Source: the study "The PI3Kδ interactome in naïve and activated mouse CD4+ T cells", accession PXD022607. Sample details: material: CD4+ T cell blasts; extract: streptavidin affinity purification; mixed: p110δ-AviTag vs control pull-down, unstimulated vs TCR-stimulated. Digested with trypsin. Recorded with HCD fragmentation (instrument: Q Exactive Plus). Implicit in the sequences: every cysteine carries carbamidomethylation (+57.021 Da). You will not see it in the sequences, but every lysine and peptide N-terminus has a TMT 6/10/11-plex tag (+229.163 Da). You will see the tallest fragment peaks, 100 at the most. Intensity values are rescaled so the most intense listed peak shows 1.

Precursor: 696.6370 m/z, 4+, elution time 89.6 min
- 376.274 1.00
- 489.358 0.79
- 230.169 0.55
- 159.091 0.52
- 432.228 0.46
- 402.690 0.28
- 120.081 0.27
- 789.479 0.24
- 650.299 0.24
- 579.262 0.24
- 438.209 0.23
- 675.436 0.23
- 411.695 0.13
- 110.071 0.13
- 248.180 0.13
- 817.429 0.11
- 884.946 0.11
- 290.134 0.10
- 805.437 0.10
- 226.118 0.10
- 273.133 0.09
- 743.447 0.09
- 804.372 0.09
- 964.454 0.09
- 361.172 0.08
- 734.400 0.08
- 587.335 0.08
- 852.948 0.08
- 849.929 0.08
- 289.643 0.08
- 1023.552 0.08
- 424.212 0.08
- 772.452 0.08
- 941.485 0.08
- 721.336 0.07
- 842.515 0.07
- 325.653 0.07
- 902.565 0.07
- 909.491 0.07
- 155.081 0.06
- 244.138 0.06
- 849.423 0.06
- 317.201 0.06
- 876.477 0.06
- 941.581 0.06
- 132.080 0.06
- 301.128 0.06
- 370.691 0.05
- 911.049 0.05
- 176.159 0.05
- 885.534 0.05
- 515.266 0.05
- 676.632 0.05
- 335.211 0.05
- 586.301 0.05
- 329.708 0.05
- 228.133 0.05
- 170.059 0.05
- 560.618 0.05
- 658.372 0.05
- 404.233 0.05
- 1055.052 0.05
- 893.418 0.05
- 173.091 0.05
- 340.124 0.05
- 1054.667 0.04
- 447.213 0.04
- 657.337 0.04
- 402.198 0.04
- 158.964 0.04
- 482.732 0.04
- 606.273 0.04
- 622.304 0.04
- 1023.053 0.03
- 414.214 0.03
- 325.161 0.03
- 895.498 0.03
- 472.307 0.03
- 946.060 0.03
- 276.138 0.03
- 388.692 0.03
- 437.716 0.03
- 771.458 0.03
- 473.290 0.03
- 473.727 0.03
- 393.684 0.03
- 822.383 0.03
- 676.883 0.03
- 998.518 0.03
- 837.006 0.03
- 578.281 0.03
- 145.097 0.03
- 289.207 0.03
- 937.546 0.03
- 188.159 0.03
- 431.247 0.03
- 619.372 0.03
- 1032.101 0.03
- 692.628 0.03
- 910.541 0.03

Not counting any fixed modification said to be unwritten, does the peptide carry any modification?
Yes, it carries deamidation on N2 and oxidation on M3.

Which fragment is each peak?
- y1, 376.274
- y2, 489.358
- tag ion, 230.169
- Imm-W, 159.091
- b2, 432.228
- Imm-F, 120.081
- y4, 789.479
- b4, 650.299
- b3, 579.262
- y3, 675.436
- b13^2+, 884.946
- NW-28 internal, 273.133
- b6-18, 804.372
- b8, 964.454
- FNKD internal, 734.400
- NKD internal, 587.335
- b12^2+ isotope, 849.929
- y4-17, 772.452
- b14^2+, 941.485
- b5, 721.336
- y5, 902.565
- AT-18 internal, 155.081
- b12^2+, 849.423
- b1, 317.201
- NW internal, 301.128
- y11^2+ isotope, 911.049
- y5-17, 885.534
- b3-64, 515.266
- b4-64, 586.301
- y3-17^2+, 329.708
- LN internal, 228.133
- NKDA internal, 658.372
- a2, 404.233
- b16^2+, 1055.052
- b7, 893.418
- AT internal, 173.091
- b5-64, 657.337
- a4, 622.304
- b2-18, 414.214
- NK internal, 472.307
- y12^2+, 946.060
- KD internal, 473.290
- b6, 822.383
- y10^2+, 837.006
- AT-28 internal, 145.097
- a1, 289.207
- y12-17^2+, 937.546
- FNK internal, 619.372
- y14^2+, 1032.101
- y11^2+, 910.541

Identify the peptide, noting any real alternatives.
SN[Deamidated]M[Oxidation]AATAAFNKDALLNWLK
Estimated probability: 99%
Close rivals: n/a